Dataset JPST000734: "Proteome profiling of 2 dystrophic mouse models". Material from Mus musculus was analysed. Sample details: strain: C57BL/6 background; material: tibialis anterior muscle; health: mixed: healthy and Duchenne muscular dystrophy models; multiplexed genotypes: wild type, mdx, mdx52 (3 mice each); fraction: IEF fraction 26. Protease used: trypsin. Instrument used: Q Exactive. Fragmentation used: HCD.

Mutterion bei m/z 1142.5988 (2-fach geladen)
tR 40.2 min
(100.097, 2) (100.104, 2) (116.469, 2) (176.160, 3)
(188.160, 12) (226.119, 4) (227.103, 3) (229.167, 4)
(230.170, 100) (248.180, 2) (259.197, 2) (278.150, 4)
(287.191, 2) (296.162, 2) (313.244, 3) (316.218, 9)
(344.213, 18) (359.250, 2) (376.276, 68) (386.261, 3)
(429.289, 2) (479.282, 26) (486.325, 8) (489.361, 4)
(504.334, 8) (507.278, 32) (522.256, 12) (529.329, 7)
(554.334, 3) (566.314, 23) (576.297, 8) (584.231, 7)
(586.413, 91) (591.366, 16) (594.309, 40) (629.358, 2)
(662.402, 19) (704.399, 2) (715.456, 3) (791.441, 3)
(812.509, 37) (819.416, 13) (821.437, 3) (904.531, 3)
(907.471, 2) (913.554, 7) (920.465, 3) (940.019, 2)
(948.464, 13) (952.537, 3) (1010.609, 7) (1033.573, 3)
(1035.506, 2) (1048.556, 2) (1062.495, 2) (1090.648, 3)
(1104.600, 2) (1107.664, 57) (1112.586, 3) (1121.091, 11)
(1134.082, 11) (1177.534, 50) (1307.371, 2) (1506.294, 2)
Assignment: [TMT6plex]-GGYSPQEGGDPPTPEPLK[TMT6plex]
Reliability: confident, 99%
Competing matches: none in contention
PTMs: a TMT 6/10/11-plex tag on the N-terminus and a TMT 6/10/11-plex tag on K18
Molecular formula: C96[13C]8H160N22[15N]2O33
Monoisotopic mass: 2283.1789 Da
From protein: Caveolae-associated protein 4 (Cavin4, A2AMM0)
Organism: Mus musculus
Order not fixed by the main ion series: P5-Q6, G8-D10
Labelled peaks: intact tag (230.170); y(3) (586.413); y(1) (376.276); y(8) (1107.664); b(10) (1177.534); b(4) (594.309); y(5) (812.509); b(3) (507.278); a(3) (479.282); a(4) (566.314); b(2) (344.213); b(7) (948.464); b(6) (819.416); int PPTPE (522.256); precursor-NH3²⁺ (1134.082); a(2) (316.218); b(4)-H2O (576.297); y(6) (913.554); int PQEGGD (584.231); y(7) (1010.609); int PQ (226.119); int PPT-H2O (278.150); y(2) (489.361); a(7) (920.465); int PE (227.103); y(4) (715.456); b(1) (287.191); y(1)-NH3 (359.250); int PPT (296.162); a(1) (259.197)